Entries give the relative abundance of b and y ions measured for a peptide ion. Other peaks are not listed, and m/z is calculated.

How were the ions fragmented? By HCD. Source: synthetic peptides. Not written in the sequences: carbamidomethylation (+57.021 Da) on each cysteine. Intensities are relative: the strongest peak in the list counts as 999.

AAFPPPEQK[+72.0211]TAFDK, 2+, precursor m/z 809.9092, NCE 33
143.081 <24> b2; 147.113 <188> y1; 262.140 <109> y2; 290.150 <63> b3; 387.203 <41> b4;
409.208 <60> y3; 480.245 <63> y4; 568.285 <245> y9++; 581.293 <37> y5; 616.812 <999> y10++;
665.338 <836> y11++; 781.409 <34> y6; 909.468 <33> y7; 1038.510 <59> y8; 1038.526 <59> b9;
1135.563 <388> y9; 1232.616 <604> y10; 1329.668 <264> y11

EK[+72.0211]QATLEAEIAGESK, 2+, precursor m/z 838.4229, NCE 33
147.113 <273> y1; 234.145 <436> y2; 330.166 <613> b2; 420.209 <473> y4; 458.225 <377> b3;
472.240 <171> b8++; 491.246 <861> y5; 529.262 <94> b4; 604.330 <524> y6; 733.373 <316> y7;
804.410 <707> y8; 933.452 <914> y9; 1046.536 <764> y10; 1147.584 <930> y11; 1218.621 <999> y12;
1346.680 <461> y13

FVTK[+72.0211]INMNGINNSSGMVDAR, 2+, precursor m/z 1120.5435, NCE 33
175.119 <629> y1; 246.156 <779> y2; 247.144 <297> b2; 348.192 <222> b3; 548.308 <233> b4;
735.345 <358> y7; 936.420 <345> y9; 1050.463 <405> y10; 1220.569 <999> y12

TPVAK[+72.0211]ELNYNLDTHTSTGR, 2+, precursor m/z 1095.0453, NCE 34
175.119 <213> y1; 199.108 <375> b2; 298.176 <416> b3; 369.213 <278> b4; 569.329 <249> b5;
759.374 <999> y7; 874.401 <340> y8; 1101.528 <468> y10; 1264.592 <441> y11; 1378.635 <464> y12;
1491.719 <432> y13; 1620.761 <344> y14

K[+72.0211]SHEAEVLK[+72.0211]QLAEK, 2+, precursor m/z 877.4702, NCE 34
147.113 <993> y1; 276.155 <340> y2; 288.155 <190> b2; 347.193 <474> y3; 425.214 <319> b3;
460.277 <512> y4; 554.257 <619> b4; 583.806 <259> b9++; 588.335 <352> y5; 625.294 <282> b5;
704.378 <154> b11++; 733.896 <513> y12++; 754.337 <609> b6; 788.451 <231> y6; 853.405 <999> b7;
901.535 <276> y7; 966.489 <747> b8; 1000.604 <187> y8; 1129.646 <209> y9; 1166.605 <320> b9;
1200.683 <477> y10; 1294.664 <340> b10; 1329.726 <301> y11

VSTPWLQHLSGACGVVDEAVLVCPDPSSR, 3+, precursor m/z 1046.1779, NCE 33
175.119 <85> y1; 187.108 <26> b2; 409.677 <17> y7++; 446.236 <999> y4; 561.263 <11> y5;
658.315 <171> y6; 747.862 <35> b14++; 797.396 <21> b15++; 818.346 <330> y7; 904.443 <17> b17++;
917.415 <298> y8; 949.489 <26> b8; 1030.499 <270> y9; 1062.573 <18> b9; 1129.567 <113> y10;
1149.605 <32> b10; 1200.604 <66> y11; 1277.664 <34> b12; 1329.647 <36> y12; 1437.694 <17> b13;
1444.674 <65> y13; 1494.716 <39> b14; 1543.742 <41> y14; 1593.784 <34> b15

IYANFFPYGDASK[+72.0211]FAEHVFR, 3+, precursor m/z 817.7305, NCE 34
175.119 <911> y1; 277.155 <804> b2; 322.187 <147> y2; 348.192 <193> b3; 421.256 <248> y3;
462.235 <178> b4; 558.315 <360> y4; 609.303 <167> b5; 632.328 <143> y10++; 687.357 <215> y5;
718.352 <193> y12++; 758.394 <556> y6; 799.884 <259> y13++; 848.410 <999> y14++; 905.463 <574> y7;
921.944 <259> y15++; 1105.579 <363> y8; 1192.611 <589> y9; 1263.648 <493> y10; 1378.675 <262> y11;
1435.696 <711> y12; 1598.760 <254> y13; 1695.812 <789> y14

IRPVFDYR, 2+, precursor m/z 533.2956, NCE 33
175.119 <170> y1; 270.192 <122> b2; 338.182 <999> y2; 364.708 <5> b6++; 398.703 <28> y6++;
453.209 <5> y3; 466.314 <13> b4; 476.754 <10> y7++; 600.278 <23> y4; 613.382 <19> b5;
699.346 <11> y5; 728.409 <752> b6; 796.399 <279> y6; 891.472 <47> b7

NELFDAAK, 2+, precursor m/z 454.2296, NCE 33
147.113 <999> y1; 218.150 <200> y2; 244.093 <269> b2; 289.187 <308> y3; 404.214 <376> y4;
551.282 <722> y5; 664.366 <407> y6; 793.409 <203> y7

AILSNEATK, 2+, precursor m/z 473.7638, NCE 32
147.113 <61> y1; 185.128 <488> b2; 248.160 <57> y2; 298.213 <30> b3; 319.198 <110> y3;
325.161 <9> y6++; 381.703 <53> y7++; 448.240 <44> y4; 562.283 <99> y5; 649.315 <546> y6;
699.367 <2> b7; 762.399 <999> y7; 875.483 <10> y8